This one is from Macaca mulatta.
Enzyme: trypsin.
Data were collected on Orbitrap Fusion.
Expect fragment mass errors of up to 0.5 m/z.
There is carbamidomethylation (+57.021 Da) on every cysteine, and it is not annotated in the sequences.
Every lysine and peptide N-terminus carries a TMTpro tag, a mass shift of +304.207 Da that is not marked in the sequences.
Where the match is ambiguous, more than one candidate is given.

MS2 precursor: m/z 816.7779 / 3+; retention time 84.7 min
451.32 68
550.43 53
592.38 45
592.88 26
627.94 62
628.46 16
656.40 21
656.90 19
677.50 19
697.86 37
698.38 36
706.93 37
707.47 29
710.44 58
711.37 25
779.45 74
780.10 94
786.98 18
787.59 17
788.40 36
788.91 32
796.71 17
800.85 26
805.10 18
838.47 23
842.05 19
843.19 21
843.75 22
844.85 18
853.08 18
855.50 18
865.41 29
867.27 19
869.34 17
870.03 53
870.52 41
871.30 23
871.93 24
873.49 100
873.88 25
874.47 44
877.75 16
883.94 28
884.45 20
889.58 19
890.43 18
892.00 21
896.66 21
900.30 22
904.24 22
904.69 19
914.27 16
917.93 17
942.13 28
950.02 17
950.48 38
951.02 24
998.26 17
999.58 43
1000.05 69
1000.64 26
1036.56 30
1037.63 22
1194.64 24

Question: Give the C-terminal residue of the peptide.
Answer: Lysine, written K.

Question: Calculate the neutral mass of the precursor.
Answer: Taking the proton mass 1.00728 off the m/z and then multiplying by 3 gives 2447.312 Da.

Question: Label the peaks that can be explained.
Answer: 451.32 (y1) | 550.43 (y2) | 710.44 (y3) | 873.49 (y4) | 1036.56 (y5) | 1194.64 (y7) | 884.45 (b5) | 592.38 (b8^2) | 627.94 (b9^2) | 706.93 (b11^2) | 788.40 (b12^2) | 870.03 (b13^2) | 950.02 (b14^2) | 999.58 (b15^2) | 855.50 (y4-H2O) | 697.86 (b11-H2O^2) | 656.40 (a3 or b10^2) | 779.45 (b4-H2O or b12-H2O^2) | 711.37 (y3 13C) | 1037.63 (y5 13C)

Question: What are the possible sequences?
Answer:
1. IHEISLADAGTYYCVK (0.99)

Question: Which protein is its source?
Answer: Ig-like domain-containing protein (LOC717432, A0A5F8A179), residues 220 to 235; the same sequence is also encoded elsewhere (other genes: 1).

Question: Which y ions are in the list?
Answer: y1, y2, y3, y4, y5 and y7.

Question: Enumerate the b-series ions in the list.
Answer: b5, b8, b9, b11, b12, b13, b14 and b15.

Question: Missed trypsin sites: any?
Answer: It has none.